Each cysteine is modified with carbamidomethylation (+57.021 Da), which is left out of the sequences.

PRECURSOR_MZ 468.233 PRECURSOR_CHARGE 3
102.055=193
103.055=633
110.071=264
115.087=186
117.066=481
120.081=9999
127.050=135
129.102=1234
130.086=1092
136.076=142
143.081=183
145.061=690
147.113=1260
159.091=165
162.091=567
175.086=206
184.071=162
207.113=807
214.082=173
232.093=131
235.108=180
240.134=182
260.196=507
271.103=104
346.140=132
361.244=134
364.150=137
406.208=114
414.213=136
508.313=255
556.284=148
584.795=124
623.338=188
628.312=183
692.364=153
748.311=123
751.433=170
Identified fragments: 102.055 -> immonium E; 117.066 -> int. SG-CO; 120.081 -> immonium F; 127.050 -> int. SG-H2O; 129.102 -> y1-H2O+; 130.086 -> y1-NH3+; 145.061 -> int. SG; 147.113 -> y1+; 207.113 -> a2+; 214.082 -> int. SGS-H2O; 232.093 -> int. SGS; 235.108 -> b2+; 260.196 -> y2+; 346.140 -> int. DFT-H2O; 361.244 -> y3+; 364.150 -> int. DFT; 508.313 -> y4+; 556.284 -> y10++; 584.795 -> y11++; 623.338 -> y5+; 628.312 -> y12++; 751.433 -> y6+
Best match: FSGSGSEKDFTLK (prob. 0.99)
Share of listed intensity explained: 85%
Bonds covered: 9 of 12
Protein match: Ig-like domain-containing protein (ENSRNOG00000068499, A0A8I6AAM9)
Order not shown by the fragments: S4-E7

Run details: The sample was obtained from Rattus norvegicus. Experimental condition: method: nanoLC-MS/MS, data-dependent acquisition, label-free. Proteins were digested with trypsin.